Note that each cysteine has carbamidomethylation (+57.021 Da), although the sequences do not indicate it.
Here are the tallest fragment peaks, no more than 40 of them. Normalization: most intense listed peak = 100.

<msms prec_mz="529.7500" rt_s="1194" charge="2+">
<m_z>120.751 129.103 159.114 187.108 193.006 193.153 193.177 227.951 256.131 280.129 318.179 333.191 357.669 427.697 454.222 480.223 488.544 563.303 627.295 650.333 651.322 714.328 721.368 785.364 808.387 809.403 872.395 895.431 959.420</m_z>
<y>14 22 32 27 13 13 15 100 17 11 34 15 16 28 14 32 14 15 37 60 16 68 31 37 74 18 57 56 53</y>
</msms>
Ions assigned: 159.114 a2, 187.108 b2, 256.131 b3-H2O, 333.191 y3, 357.669 y6²⁺, 427.697 y8-H2O²⁺, 480.223 y4, 627.295 y5, 650.333 y6-CH4SO, 714.328 y6, 721.368 y7-CH4SO, 785.364 y7, 872.395 y8, 895.431 y9-CH4SO, 959.420 y9
Top hit: VSSASFM[Oxidation]TGR
Confidence in the match: 0.99
Modifications: oxidation on M7 | Elemental formula: C43H71N13O16S | Calculated mass: 1057.4862 Da | Bond coverage: 7 of 9 | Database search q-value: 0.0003 | Order not fixed by the main ion series: T8-R10

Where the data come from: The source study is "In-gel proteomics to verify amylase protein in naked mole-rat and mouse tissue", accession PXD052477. Organisms in this study: Mus musculus and Heterocephalus glaber. Sample details: extract: in-gel tryptic digest. The digest was prepared with trypsin. The mass spectrometer used was Orbitrap Exploris 480, with HCD as the fragmentation method.